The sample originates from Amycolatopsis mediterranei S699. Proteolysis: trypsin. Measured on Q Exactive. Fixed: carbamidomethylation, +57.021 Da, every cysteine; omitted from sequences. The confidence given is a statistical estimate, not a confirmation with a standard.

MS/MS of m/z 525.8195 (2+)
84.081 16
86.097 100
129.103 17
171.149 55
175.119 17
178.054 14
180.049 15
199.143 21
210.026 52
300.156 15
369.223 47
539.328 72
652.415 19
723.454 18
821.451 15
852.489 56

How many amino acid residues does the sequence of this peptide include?
Peptide length = 10 residues.

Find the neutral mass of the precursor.
That works out to 1049.624 Da: (m/z − 1.00728) × 2.

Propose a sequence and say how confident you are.
VVEALGLPPR
Certainty: 99%

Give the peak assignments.
86.097: immonium L/I | 171.149: a2 | 175.119: y1 | 199.143: b2 | 300.156: int(VEA) | 369.223: y3 | 539.328: y5 | 652.415: y6 | 723.454: y7 | 852.489: y8

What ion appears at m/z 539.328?
You are looking at y5 at m/z 539.328, which corresponds to the last 5 residues (GLPPR), charge 1+.

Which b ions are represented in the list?
b2.